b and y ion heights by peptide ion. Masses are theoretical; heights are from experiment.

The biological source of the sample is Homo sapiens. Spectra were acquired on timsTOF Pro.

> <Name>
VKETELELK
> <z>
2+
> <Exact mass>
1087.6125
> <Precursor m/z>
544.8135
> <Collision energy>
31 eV
|m/z (Th)|int|label|
|-----|-----|-----|
|861.4564|999|y7|
|732.4138|838|y6|
|357.2133|599|b3|
|260.1969|592|y2|
|631.3661|538|y5|
|700.3876|507|b6|
|989.5513|400|y8|
|587.3035|377|b5|
|502.3235|346|y4|
|389.2395|315|y3|
|458.2609|169|b4|
|829.4302|92|b7|
|942.5142|85|b8|

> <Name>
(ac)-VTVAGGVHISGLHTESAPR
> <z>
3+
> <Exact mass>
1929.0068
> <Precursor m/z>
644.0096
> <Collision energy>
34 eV
|m/z (Th)|int|label|
|-----|-----|-----|
|844.4474|999|y17++|
|759.3946|549|y15++|
|559.2834|543|y5|
|894.9712|543|y18++|
|635.8488|514|b13++|
|243.1339|508|b2|
|652.8389|502|y12++|
|1304.6705|444|y12|
|430.2408|409|y4|
|660.3311|374|y6|
|399.1987|362|y7++|
|482.2665|362|b10++|
|730.8839|356|y14++|
|382.2085|350|b8++|
|527.2824|345|b6|
|797.3900|345|y7|
|750.8939|327|b15++|
|794.9131|327|y16++|
|1054.5276|310|y10|
|910.4741|304|y8|
|967.4955|298|y9|
|342.2024|275|b3|
|626.3508|245|b7|
|1167.6117|216|y11|
|702.3731|140|y13++|
|584.3094|70|y11++|
|343.2088|58|y3|

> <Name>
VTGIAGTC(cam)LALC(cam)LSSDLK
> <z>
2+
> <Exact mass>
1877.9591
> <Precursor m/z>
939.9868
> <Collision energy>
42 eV
|m/z (Th)|int|label|
|-----|-----|-----|
|822.4026|999|y7|
|760.3658|904|b8|
|375.2238|833|y3|
|258.1448|595|b3|
|1119.6078|583|y10|
|442.2660|571|b5|
|873.4499|571|b9|
|662.3719|547|y6|
|1006.5237|488|y9|
|935.4866|452|y8|
|944.4870|321|b10|
|201.1234|119|b2|
|1508.7448|119|y14|

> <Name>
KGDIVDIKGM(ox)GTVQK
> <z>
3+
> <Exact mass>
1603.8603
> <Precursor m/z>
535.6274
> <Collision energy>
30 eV
|m/z (Th)|int|label|
|-----|-----|-----|
|628.3301|999|b6|
|652.8658|523|y12++|
|489.2761|459|y9++|
|257.1552|455|b5++|
|710.3792|383|y13++|
|616.3212|378|b12++|
|546.7896|370|y10++|
|864.4608|332|y8|
|736.3658|306|y7|
|537.2866|272|b10++|
|565.7974|272|b11++|
|665.8554|272|b13++|
|532.3090|268|y5|
|414.2347|264|b4|
|475.2875|264|y4|
|301.1506|259|b3|
|432.7340|251|y8++|
|513.3031|247|b5|
|275.1714|238|y2|
|596.3237|225|y11++|
|729.8847|208|b14++|
|374.2398|196|y3|
|741.4141|170|b7|
|679.3444|166|y6|
|738.8900|106|y14++|
|1092.5718|106|y10|
|977.5448|98|y9|
|869.5091|42|b8|

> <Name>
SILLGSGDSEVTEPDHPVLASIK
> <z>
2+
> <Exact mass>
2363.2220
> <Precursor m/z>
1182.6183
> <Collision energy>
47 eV
|m/z (Th)|int|label|
|-----|-----|-----|
|418.2660|999|y4|
|314.2074|596|b3|
|1288.6267|564|b13|
|347.2289|556|y3|
|630.4185|475|y6|
|1159.5841|475|b12|
|628.3665|459|b7|
|864.5302|435|y8|
|830.4254|411|b9|
|1076.6099|403|y10|
|571.3450|370|b6|
|484.3130|346|b5|
|531.3501|322|y5|
|959.4680|274|b10|
|727.4713|226|y7|
|1058.5364|177|b11|
|743.3934|89|b8|

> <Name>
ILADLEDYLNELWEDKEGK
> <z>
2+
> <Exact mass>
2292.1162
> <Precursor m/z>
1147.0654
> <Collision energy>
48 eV
|m/z (Th)|int|label|
|-----|-----|-----|
|413.2395|999|b4|
|576.2988|943|y5|
|705.3414|943|y6|
|1046.5404|916|b9|
|891.4207|860|y7|
|1133.5474|805|y9|
|333.1768|763|y3|
|526.3235|763|b5|
|655.3661|763|b6|
|770.3931|624|b7|
|1360.6743|486|y11|
|1247.5902|402|y10|
|298.2125|375|b3|
|1004.5048|375|y8|
|461.2718|319|y4|
|933.4564|139|b8|
|1638.7646|139|y13|

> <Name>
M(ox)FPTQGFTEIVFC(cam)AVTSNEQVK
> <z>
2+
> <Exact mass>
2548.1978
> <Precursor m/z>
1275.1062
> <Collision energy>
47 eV
|m/z (Th)|int|label|
|-----|-----|-----|
|1282.6096|999|y11|
|503.2824|819|y4|
|1267.6028|734|b11|
|704.3574|614|y6|
|392.1638|590|b3|
|1135.5413|590|y10|
|374.2398|554|y3|
|975.5106|481|y9|
|926.4077|301|b8|
|825.3600|289|b7|
|805.4050|277|y7|
|904.4734|253|y8|
|678.2916|120|b6|

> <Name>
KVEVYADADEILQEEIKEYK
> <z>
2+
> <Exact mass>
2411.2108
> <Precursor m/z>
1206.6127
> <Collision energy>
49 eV
|m/z (Th)|int|label|
|-----|-----|-----|
|1292.7096|999|y10|
|680.3978|986|y5|
|805.4091|946|b7|
|567.3137|653|y4|
|809.4404|653|y6|
|1179.6256|626|y9|
|439.2187|559|y3|
|1066.5415|533|y8|
|357.2133|480|b3|
|876.4462|386|b8|
|938.4829|346|y7|
|991.4731|333|b9|
|690.3821|320|b6|
|456.2816|293|b4|
|1346.6838|293|b12|
|619.3450|146|b5|
|1233.5997|146|b11|

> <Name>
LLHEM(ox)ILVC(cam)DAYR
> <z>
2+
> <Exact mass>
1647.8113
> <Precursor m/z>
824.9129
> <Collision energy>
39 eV
|m/z (Th)|int|label|
|-----|-----|-----|
|493.2769|999|b4|
|409.2194|926|y3|
|364.2343|692|b3|
|640.3123|580|b5|
|684.2770|547|y5|
|1285.5916|396|y10|
|338.1823|385|y2|
|1009.5135|385|y8|
|1125.5795|363|b9|
|783.3454|357|y6|
|227.1754|318|b2|
|896.4294|285|y7|
|524.2463|257|y4|
|866.4804|184|b7|
|965.5488|184|b8|
|753.3964|140|b6|
|1156.5490|128|y9|
|1422.6504|61|y11|

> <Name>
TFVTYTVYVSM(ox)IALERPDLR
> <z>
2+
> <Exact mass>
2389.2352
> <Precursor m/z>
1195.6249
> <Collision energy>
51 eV
|m/z (Th)|int|label|
|-----|-----|-----|
|713.3505|999|b6|
|449.2395|795|b4|
|288.2030|686|y2|
|500.2827|590|y4|
|1082.6317|505|y9|
|1316.6991|505|y11|
|812.4189|361|b7|

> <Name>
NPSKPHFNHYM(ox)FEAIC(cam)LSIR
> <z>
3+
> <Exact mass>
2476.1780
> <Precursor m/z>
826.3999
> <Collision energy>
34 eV
|m/z (Th)|int|label|
|-----|-----|-----|
|1025.9850|999|y16++|
|778.3734|799|y12++|
|709.8440|730|y11++|
|908.9291|721|y14++|
|648.3497|669|y5|
|299.1350|591|b3|
|488.3191|582|y4|
|661.3416|582|b6|
|915.4250|521|b15++|
|977.4586|478|y15++|
|427.2299|452|b4|
|212.1030|434|b2|
|761.4338|391|y6|
|611.7913|382|b10++|
|1133.5485|356|y18++|
|832.4709|313|y7|
|1108.5819|313|y9|
|628.3123|304|y10++|
|1418.6807|295|y11|
|961.5135|243|y8|
|481.2604|226|y8++|